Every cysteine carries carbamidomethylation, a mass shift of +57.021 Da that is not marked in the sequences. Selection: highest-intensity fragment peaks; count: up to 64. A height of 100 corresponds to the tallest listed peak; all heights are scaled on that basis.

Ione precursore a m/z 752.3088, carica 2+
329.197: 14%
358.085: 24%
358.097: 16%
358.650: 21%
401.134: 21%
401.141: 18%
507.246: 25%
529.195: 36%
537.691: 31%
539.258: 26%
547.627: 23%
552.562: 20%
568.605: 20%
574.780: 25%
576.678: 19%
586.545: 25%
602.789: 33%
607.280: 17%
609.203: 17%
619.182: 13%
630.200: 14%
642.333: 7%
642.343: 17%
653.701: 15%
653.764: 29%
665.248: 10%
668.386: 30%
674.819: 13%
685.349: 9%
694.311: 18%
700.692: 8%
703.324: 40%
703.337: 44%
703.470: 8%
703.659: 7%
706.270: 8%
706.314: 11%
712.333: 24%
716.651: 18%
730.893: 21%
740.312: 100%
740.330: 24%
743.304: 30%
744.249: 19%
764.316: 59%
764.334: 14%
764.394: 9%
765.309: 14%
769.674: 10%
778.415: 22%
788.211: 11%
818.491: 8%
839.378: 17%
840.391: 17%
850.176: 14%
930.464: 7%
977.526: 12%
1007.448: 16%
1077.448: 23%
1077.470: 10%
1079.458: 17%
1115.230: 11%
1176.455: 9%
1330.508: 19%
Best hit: GY(ph)GAVHVPFS(ph)PGR
Probability: 0.90
Other possibilities: none in contention
Formula: C62H92N18O22P2
Calculated mass: 1502.6109 Da
Intensity explained: 27%
Protein match: B9 domain-containing protein 1 (B9D1, Q9UPM9)
Protein positions: 102-114
Order not fixed by the main ion series: G1-G3, A4-H6, P8-S10, P11-R13
Matched peaks:
y3	329.197
b3	358.085
y6-H3PO4	642.333
b6	665.248
y12-H3PO4^2+	674.819
precursor-H3PO4^2+	703.324
y6	740.312
precursor-H2O^2+	743.304
b7	764.316
y7	839.378
y9-H3PO4	977.526
b10-H3PO4	1077.448

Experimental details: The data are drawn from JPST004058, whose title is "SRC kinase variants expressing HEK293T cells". The sample comes from Homo sapiens. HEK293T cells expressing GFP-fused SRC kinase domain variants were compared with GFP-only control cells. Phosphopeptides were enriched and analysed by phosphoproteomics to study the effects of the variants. The protease here was trypsin.